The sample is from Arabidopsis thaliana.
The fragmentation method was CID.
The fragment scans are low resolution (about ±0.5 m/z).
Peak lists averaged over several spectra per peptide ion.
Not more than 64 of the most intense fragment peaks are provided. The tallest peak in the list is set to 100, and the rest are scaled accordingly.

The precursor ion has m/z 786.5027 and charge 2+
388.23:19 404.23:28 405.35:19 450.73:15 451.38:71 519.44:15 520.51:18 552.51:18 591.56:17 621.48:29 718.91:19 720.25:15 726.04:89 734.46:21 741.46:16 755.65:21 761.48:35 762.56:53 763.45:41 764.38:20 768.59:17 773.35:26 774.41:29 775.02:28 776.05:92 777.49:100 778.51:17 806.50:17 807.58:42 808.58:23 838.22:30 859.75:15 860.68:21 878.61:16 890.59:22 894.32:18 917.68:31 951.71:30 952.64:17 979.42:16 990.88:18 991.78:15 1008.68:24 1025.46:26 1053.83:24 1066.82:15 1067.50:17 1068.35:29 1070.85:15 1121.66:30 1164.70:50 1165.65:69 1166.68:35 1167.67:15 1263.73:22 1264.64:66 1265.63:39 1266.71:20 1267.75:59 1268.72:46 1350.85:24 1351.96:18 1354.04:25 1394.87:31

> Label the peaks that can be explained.
451.38  y(1)
621.48  y(3)
734.46  y(4)
890.59  y(6)
1053.83  y(7)
519.44  b(2)
951.71  b(6)
1008.68  b(7)
1121.66  b(8)
777.49  prec-H2O^2
952.64  b(6) 13C

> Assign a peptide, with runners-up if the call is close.
[iTRAQ8plex]-TIYGVLGIK[iTRAQ8plex]
How sure: firm, 99%
Runners-up: none found

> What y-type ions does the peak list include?
y1, y3, y4, y6 and y7.

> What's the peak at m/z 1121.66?
At m/z 1121.66: b(8), corresponding to the first 8 residues (TIYGVLGI), charge 1+.